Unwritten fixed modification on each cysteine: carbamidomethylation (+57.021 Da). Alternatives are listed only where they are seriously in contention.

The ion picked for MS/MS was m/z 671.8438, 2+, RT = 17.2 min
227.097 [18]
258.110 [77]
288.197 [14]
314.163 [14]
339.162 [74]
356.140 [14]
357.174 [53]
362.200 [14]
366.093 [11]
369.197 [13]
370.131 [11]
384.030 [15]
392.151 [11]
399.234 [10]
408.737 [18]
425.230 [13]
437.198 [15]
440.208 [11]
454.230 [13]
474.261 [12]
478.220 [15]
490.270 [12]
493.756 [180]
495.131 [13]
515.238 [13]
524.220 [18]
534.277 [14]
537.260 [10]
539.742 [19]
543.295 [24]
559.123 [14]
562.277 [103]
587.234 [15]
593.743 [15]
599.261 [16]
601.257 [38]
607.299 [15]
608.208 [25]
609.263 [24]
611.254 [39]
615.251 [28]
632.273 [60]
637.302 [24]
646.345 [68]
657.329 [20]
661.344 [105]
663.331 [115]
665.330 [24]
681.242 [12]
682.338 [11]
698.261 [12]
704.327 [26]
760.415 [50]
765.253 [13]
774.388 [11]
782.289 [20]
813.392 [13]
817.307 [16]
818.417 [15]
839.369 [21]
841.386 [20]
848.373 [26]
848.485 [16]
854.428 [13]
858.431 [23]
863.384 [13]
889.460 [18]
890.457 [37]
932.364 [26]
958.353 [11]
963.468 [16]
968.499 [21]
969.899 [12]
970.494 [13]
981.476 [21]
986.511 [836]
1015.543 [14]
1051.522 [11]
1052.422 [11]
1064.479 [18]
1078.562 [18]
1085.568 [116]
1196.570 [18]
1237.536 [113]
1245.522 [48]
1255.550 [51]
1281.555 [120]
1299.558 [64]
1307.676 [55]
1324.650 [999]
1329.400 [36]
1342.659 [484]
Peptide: QEVPEVVAESQK
Match confidence: 0.99
PTMs: none
Chemical formula: C57H95N15O22
Theoretical neutral mass: 1341.6776 Da
Matched intensity: 38%
Bond coverage: 8 of 11
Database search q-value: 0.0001
Taxon: Periconia digitata
Peptide ends: one end was not made by the enzyme
Residues the ladder does not order: Q1-E2, A8-E9, S10-Q11
Peak assignments: y3 = 362.200 | y5 = 562.277 | y6 = 661.344 | y7 = 760.415 | y8 = 889.460 | y9 = 986.511 | y9^2 = 493.756 | y10 = 1085.568 | y10^2 = 543.295 | b2 = 258.110 | b3 = 357.174 | b4 = 454.230 | b6 = 682.338 | b9 = 981.476 | b11 = 1196.570 | y9-H2O = 968.499 | y10-H2O^2 = 534.277 | b3-H2O = 339.162 | b4-NH3 = 437.198 | b9-H2O = 963.468 | precursor-NH3^2 = 663.331

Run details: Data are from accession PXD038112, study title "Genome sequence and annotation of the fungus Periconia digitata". Organism: Periconia digitata. Sample conditions: strain: Y3 (CNCM I-4278); material: mycelium. Enzyme used for proteolysis: trypsin. The spectra were recorded on timsTOF Pro.